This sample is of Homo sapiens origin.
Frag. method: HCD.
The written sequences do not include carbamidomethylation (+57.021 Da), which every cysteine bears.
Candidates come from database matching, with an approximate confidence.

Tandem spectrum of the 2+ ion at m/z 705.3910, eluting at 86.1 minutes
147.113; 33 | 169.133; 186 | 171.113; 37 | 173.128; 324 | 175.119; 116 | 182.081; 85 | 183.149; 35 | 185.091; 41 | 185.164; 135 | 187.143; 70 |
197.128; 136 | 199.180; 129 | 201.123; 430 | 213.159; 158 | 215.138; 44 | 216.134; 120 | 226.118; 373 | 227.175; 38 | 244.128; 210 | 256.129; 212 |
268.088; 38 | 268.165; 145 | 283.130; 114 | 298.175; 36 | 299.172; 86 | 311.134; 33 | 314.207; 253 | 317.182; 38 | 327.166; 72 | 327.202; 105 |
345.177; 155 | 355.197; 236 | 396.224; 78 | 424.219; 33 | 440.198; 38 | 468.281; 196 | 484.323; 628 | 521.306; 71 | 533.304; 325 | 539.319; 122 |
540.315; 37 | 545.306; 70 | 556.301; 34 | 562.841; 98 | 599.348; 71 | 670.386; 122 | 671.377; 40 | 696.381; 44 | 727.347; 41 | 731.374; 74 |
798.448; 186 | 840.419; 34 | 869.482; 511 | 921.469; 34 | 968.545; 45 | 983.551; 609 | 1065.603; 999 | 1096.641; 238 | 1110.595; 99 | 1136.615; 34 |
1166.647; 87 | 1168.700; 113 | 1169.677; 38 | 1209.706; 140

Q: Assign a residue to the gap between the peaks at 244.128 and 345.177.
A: Gap of 101.049 observed, consistent with residue mass 101.048 for threonine (T).

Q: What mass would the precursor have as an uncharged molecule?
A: 1408.767 Da. Working: subtract the proton mass 1.00728 from the m/z, then multiply by 2.

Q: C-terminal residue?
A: Arginine [R].

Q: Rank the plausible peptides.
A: (+43.01)-SLTPVAQADPLVR
Estimated probability: 99%

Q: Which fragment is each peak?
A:
mz,ion
169.13,internal PV-CO
171.11,internal VA
175.12,y(1)+
185.16,internal LV-CO
187.14,internal LT-CO
197.13,internal PV
213.16,internal LV
215.14,internal LT
216.13,a(2)+
226.12,b(2)-H2O+
244.13,b(2)+
268.17,internal PVA
298.18,internal TPV
299.17,internal VAQ
317.18,a(3)+
327.17,b(3)-H2O+
345.18,b(3)+
396.22,internal PVAQ
424.22,b(4)-H2O+
484.32,y(4)+
533.30,y(10)++
599.35,y(5)+
670.39,y(6)+
696.38,precursor-H2O++
798.45,y(7)+
869.48,y(8)+
968.55,y(9)+
1065.60,y(10)+
1166.65,y(11)+

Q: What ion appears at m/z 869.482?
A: The ion y(8)+ accounts for m/z 869.482: the last 8 residues (AQADPLVR), charge 1+.